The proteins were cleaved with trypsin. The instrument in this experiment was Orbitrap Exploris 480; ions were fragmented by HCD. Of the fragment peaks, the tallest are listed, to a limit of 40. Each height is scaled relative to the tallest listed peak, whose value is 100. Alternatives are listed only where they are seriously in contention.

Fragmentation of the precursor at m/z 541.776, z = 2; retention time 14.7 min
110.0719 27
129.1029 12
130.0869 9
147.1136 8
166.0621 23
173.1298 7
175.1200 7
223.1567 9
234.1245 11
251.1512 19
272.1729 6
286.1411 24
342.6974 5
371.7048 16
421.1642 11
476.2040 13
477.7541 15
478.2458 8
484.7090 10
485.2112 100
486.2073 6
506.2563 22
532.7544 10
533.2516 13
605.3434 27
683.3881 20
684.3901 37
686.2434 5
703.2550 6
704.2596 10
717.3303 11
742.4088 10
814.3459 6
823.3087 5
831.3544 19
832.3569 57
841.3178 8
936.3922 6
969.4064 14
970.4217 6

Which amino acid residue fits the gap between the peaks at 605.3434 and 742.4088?
Subtraction gives 137.0654, which matches the residue mass of histidine (H) (137.0589).

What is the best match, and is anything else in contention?
1. AGPDHGYLPR, firm

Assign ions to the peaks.
110.0719 imm H, 175.1200 y1, 272.1729 y2, 371.7048 y6++, 506.2563 y9++, 605.3434 y5, 742.4088 y6

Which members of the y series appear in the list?
y1, y2, y5, y6 and y9.